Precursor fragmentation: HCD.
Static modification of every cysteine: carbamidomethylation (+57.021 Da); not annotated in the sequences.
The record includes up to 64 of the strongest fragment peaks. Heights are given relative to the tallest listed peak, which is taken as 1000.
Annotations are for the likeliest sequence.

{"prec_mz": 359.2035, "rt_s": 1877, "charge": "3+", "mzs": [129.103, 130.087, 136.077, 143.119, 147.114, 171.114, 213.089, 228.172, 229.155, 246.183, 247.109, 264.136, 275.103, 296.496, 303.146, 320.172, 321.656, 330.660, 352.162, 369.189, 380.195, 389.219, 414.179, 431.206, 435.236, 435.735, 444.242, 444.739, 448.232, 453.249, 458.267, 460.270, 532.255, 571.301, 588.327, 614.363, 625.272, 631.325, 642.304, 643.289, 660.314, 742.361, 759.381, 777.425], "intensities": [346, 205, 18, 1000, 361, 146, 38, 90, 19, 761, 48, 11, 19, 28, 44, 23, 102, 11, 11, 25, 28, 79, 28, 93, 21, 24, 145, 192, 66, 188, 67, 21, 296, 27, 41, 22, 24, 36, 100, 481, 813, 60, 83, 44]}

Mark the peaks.
147.114 y1, 246.183 y2, 458.267 y4, 614.363 y5, 777.425 y6, 389.219 y6^2, 453.249 y7^2, 171.114 b2, 129.103 y1-H2O, 130.087 y1-NH3, 228.172 y2-H2O, 229.155 y2-NH3, 444.242 y7-H2O^2, 444.739 y7-NH3^2, 143.119 a2, 213.089 internal PD, 320.172 internal YR, 369.189 internal RPD, 448.232 internal QYR, 532.255 internal YRPD, 136.077 Imm-Y

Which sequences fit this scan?
- GLQYRPDVK, probability 99%

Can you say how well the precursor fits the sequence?
That is an error of +6.0 ppm, since the calculated m/z is 359.2013.

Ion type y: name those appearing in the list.
y1, y2, y4, y5, y6 and y7.